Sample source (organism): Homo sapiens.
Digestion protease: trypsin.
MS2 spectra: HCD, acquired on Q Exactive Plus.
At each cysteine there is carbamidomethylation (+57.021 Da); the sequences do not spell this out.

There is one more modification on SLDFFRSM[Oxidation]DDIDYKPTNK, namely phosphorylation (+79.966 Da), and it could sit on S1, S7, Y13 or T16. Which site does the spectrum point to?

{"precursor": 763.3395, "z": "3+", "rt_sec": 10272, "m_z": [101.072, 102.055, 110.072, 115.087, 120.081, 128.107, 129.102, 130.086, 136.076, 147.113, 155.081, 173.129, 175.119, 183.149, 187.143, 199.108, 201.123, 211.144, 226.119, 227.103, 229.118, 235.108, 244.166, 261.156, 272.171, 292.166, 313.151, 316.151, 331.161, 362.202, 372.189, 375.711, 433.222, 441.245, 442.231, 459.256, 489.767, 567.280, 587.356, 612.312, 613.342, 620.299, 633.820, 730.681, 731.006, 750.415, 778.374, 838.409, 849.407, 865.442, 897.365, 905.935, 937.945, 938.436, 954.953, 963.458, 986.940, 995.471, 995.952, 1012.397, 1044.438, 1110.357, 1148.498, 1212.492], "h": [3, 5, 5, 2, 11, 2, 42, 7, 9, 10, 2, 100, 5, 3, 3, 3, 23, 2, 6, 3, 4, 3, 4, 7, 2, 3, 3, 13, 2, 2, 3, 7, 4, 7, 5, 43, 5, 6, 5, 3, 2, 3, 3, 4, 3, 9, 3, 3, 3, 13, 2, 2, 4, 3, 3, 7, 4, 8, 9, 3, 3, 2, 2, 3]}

The site of modification is S7; the peptide is SLDFFRS[Phospho]M[Oxidation]DDIDYKPTNK. Fits S7, not S1: b2 at 201.123, b3 at 316.151 and y16^2+ at 1044.438. Ion evidence (y6^2+ at 375.711, y6 at 750.415 and y7 at 865.442) fits S7, not Y13. y4 at 459.256, y6 at 750.415 and y7 at 865.442 can be explained by S7 but not by T16.

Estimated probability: 0.99
Ion assignments: 173.129 (a2) | 459.256 (y4) | 129.102 (y1-18) | 201.123 (b2) | 316.151 (b3) | 865.442 (y7) | 120.081 (Imm-F) | 147.113 (y1) | 136.076 (Imm-Y) | 750.415 (y6) | 261.156 (y2) | 375.711 (y6^2+) | 130.086 (y1-17) | 441.245 (y4-18) | 587.356 (y5) | 489.767 (y8^2+) | 442.231 (y4-17) | 229.118 (int(LD)) | 937.945 (y15-98^2+) | 433.222 (y7^2+) | 730.681 (precursor-98^3+) | 199.108 (int(PT)) | 313.151 (int(PTN)) | 292.166 (int(YK)) | 1044.438 (y16^2+) | 1212.492 (b10-98) | 362.202 (y3)